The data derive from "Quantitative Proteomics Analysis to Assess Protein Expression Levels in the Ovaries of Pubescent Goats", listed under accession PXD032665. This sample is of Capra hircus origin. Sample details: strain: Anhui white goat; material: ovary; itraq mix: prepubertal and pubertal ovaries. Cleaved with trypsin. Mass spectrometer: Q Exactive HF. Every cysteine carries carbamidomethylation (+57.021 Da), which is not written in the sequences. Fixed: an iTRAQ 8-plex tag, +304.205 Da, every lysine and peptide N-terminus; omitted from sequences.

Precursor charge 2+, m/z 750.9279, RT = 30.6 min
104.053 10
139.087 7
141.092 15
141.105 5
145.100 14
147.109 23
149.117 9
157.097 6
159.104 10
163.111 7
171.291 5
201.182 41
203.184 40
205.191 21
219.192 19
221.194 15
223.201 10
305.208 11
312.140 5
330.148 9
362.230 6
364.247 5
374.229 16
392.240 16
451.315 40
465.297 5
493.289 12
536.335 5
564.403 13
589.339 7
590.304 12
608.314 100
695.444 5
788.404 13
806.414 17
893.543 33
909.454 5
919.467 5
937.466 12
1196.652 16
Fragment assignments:
y1 +K 451.315
y2 +I 564.403
y3 +M 695.444
y5 +PT 893.543
b1 +S 392.240
b2 +T 493.289
b3 +D 608.314
b5 +PT 806.414
b6 +M 937.466
b3-H2O 590.304
b5-H2O 788.404
b6-H2O 919.467
a1 364.247
a2 465.297
a6 909.454
internal-PTM 330.148
imm M 104.053
whole tag 305.208
Peptide matches:
#1 STDPTMIK - high
Modifications: only the fixed ones
Formula: C51[13C]14H113N15[15N]2O20S
Cleavages seen: 6 of 7
Protein match: AP-3 complex subunit beta (AP3B1, A0A452F703)
Position in protein: 379-386
Neutral mass: 1499.841 Da